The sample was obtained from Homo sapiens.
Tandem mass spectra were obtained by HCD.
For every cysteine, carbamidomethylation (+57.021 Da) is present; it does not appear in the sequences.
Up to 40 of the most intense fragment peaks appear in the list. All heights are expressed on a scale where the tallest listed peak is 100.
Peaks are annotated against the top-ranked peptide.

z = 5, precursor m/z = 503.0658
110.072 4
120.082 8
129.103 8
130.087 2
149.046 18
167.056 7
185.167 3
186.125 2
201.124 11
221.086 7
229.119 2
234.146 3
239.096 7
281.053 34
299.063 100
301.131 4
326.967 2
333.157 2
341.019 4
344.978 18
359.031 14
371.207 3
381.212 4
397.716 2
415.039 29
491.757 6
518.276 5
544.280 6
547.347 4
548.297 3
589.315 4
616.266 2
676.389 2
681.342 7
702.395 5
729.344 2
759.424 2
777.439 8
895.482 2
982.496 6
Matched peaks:
y2: 234.146
y3: 381.212
y4: 544.280
y5: 681.342
y6^2: 397.716
y7: 895.482
y8: 982.496
y8^2: 491.757
y9^2: 548.297
b3: 371.207
b4: 518.276
b5: 589.315
b6: 702.395
b7: 759.424
y1-18: 129.103
y1-17: 130.087
immonium H: 110.072
immonium F: 120.082
Best match: KQNFALGKGDEEVISTLHYFSK
Reliability: 0.99
Lower-ranked matches: -
PTMs: none; Matched intensity: 22%; Source protein: DCC-interacting protein 13-beta (APPL2, Q8NEU8); Location: 70-91; Order not shown by the fragments: K1-N3, K8-V13, S21-K22